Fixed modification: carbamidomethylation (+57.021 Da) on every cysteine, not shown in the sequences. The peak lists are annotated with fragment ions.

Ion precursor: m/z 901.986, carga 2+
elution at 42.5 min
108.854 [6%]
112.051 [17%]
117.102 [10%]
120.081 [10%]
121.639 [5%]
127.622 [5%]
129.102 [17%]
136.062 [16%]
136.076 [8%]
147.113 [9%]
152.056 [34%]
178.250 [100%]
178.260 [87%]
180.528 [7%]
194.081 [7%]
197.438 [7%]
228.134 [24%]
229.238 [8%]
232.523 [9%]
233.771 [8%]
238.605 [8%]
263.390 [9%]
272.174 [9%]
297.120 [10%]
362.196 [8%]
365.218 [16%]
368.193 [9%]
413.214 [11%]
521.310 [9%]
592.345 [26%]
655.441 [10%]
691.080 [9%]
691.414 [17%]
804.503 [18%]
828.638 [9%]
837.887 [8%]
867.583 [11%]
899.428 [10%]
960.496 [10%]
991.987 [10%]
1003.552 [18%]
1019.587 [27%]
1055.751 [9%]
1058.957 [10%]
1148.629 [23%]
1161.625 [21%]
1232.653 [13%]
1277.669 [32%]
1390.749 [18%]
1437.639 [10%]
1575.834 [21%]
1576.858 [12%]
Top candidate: no confident match
Neutral mass: 1801.957 Da

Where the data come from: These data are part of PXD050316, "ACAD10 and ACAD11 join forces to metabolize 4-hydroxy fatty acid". The sample derives from Homo sapiens. Digest: trypsin. Fragmentation: HCD; instrument: Orbitrap Fusion Lumos.